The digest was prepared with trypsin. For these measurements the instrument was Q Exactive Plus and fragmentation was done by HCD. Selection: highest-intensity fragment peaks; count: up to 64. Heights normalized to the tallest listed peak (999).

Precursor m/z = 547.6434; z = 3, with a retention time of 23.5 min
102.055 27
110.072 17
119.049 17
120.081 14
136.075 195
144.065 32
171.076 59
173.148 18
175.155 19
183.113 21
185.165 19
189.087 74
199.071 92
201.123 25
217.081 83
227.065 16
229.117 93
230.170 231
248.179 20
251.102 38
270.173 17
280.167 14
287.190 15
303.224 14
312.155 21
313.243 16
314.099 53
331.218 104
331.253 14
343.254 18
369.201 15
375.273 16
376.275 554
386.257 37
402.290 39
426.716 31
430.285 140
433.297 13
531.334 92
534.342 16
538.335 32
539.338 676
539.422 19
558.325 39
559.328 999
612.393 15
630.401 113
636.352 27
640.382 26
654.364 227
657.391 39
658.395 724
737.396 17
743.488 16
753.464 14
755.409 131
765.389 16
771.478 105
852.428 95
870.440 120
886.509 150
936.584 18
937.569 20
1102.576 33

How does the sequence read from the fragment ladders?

The 3+ precursor ion, m/z 547.6434, has neutral mass 1639.908 Da.

y ladder, starting at 19.018 for water plus a proton, read from the C-terminus:
y1 376.275: +357.257 = K(+229.16)
y2 539.338: +163.063 = Y
y3 654.364: +115.026 = D
y4 755.409: +101.045 = T
y5 870.440: +115.031 = D
Final y -> MH+: 770.48 = a gap of unknown composition

b ions in order from the N-terminus, measured from a proton (1.007):
b1 331.218: +330.211 = T with the terminal +229.16
b2 430.285: +99.067 = V
b3 559.328: +129.043 = E
b4 658.395: +99.067 = V
b5 771.478: +113.083 = L/I
b6 886.509: +115.031 = D
b8 1102.576: +216.067 = a gap that could be D + T, or E + S
Mass difference, last b ion to MH+ minus H2O: 520.33 = a gap that could be K(+229.16) + Y

Matched peptide: [TMT6plex]-TVEVLDTDYK[TMT6plex]. Calculated mass: 1639.907 Da. The ladders do not distinguish L from I.

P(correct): 99%
Fragment ions: imm. E (102.055), imm. Y (136.075), internal DT-28 (189.087), internal DT-18 (199.071), internal VE-28 (201.123), internal DT (217.081), internal VE (229.117), cleaved tag (230.170), y2(2+) (270.173), a1 (303.224), b1 (331.218), y4-18(2+) (369.201), y1 (376.275), a2 (402.290), y5-18(2+) (426.716), b2 (430.285), a3 (531.334), y2 (539.338), b3 (559.328), a4 (630.401), y3-18 (636.352), b4-18 (640.382), y3 (654.364), b4 (658.395), y4-18 (737.396), a5 (743.488), b5-18 (753.464), y4 (755.409), b5 (771.478), y5-18 (852.428), y5 (870.440), b6 (886.509), b8 (1102.576)